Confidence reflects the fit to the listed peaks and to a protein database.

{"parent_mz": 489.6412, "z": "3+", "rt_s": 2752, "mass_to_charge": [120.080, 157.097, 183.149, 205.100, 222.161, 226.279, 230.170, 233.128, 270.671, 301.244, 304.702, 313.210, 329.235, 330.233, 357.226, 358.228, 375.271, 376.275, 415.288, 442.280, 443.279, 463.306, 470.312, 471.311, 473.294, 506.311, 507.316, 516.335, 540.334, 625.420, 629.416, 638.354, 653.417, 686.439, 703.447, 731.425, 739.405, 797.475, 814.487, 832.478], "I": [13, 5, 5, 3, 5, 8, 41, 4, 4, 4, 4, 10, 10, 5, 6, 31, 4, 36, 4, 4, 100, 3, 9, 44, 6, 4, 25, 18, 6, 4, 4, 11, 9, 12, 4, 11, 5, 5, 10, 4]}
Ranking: {"(tmt)-VNPIQGLAS(-h2o)K(tmt)": 0.65}
Precursor neutral mass: 1465.902 Da
Peak annotations:
tag ion 230.170
a(1)+ 301.244
b(1)+ 329.235
y(1)+ 376.275
a(2)+ 415.288
b(2)+ 443.279
y(3)+ 516.335
b(3)+ 540.334
a(4)+ 625.420
y(4)+ 629.416
b(4)+ 653.417
y(5)+ 686.439
y(6)-NH3+ 797.475
y(6)+ 814.487

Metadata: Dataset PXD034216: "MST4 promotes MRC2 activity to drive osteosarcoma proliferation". Sample: Homo sapiens. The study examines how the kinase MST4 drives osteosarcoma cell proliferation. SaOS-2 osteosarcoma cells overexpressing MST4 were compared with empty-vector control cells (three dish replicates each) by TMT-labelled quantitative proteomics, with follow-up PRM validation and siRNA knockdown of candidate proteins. Recorded for this sample: strain: SaOS-2; material: osteosarcoma cells; tmt mix: MST4 overexpression and empty vector control, three replicates each. Enzymatic digestion was performed using trypsin. Precursors were fragmented using HCD; instrument: Orbitrap Fusion.